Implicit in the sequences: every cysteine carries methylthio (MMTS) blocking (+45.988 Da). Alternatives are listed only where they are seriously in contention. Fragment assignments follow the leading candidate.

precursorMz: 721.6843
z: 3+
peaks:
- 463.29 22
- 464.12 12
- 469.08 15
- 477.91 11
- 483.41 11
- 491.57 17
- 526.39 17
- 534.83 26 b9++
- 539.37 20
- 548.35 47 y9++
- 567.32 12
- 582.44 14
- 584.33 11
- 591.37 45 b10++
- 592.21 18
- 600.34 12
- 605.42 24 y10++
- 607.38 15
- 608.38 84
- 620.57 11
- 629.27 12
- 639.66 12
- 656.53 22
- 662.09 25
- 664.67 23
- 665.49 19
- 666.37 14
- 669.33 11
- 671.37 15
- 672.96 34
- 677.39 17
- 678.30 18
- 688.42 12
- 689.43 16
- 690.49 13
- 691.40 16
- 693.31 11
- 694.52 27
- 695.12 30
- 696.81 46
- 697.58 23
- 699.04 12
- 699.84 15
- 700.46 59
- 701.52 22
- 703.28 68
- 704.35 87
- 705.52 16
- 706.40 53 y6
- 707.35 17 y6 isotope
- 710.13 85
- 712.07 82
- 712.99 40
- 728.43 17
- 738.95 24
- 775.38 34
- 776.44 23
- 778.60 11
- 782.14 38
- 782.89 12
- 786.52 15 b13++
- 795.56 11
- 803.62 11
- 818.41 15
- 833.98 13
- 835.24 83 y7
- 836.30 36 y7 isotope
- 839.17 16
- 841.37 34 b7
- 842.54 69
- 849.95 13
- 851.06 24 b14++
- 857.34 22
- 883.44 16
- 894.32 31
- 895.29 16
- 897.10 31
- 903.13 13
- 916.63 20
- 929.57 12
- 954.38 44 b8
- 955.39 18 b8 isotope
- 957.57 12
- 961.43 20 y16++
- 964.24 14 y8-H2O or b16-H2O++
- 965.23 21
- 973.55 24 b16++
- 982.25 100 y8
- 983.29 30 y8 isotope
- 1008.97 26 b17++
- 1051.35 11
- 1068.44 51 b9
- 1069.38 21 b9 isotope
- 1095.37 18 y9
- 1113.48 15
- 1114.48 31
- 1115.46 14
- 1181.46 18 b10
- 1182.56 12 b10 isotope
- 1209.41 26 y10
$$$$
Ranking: {"IKINDQEINIM(+15.99)ENEMNAK": "99%"}
Modifications: oxidation on M11; Molecular formula: C89H151N25O33S2; Explained intensity: 32%; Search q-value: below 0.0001; Neutral mass: 2162.031 Da; Stretches of unproven order: I1-K2, I3-E7, M15-N16

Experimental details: The sample comes from Bemisia tabaci. Recorded for this sample: material: whole adult insects; medium: cotton seedlings. Proteolysis: trypsin. What were the spectra measured on? LTQ Orbitrap Velos. Low-resolution MS/MS; allow 0.5 m/z on fragment masses.